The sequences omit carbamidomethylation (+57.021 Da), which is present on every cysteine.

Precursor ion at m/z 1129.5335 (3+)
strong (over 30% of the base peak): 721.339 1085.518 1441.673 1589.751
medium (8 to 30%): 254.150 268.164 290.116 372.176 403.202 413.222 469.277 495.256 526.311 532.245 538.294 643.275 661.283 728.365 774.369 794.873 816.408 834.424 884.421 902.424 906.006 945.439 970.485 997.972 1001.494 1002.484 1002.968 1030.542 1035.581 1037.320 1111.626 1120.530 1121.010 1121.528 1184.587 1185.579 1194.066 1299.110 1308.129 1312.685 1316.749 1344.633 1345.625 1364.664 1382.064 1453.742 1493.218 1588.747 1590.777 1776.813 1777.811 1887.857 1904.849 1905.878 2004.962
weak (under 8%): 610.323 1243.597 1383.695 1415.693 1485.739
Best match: TGMLEELQVEPGVVQGMFPCVDELSDIHTR - high, 99%
Intensity explained: 61%
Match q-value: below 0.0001
Source protein: Rho guanine nucleotide exchange factor 2 (Arhgef2, G3HGA3)
Residues the ladder does not order: T1-M3, E10-V13, G16-M17, E23-L24, S25-D26, H28-R30
Ion assignments: 413.222 y3, 526.311 y4, 728.365 y6, 970.485 y8, 1085.518 y9, 1184.587 y10, 1344.633 y11, 1441.673 y12, 721.339 y12(2+), 1588.747 y13, 794.873 y13(2+), 1776.813 y15, 1904.849 y16, 1002.484 y17(2+), 290.116 b3, 403.202 b4, 532.245 b5, 661.283 b6, 774.369 b7, 902.424 b8, 1001.494 b9, 1383.695 b13, 1887.857 y16-17, 1120.530 y20-17(2+), 643.275 b6-18, 884.421 b8-18, 254.150 int PGV, 372.176 int LEE, 538.294 int PGVVQG, 1345.625 y11 iso1, 1589.751 y13 iso1, 1777.811 y15 iso1

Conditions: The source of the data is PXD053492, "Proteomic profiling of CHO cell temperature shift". Species sampled: Cricetulus griseus. Recorded for this sample: strain: CHO-K1 (monoclonal antibody producing); material: cells; medium: SFM-II; treatment: 37 °C (no shift). Proteolytic enzyme: trypsin. Mass spectrometer: Orbitrap Eclipse. Fragmentation method: HCD.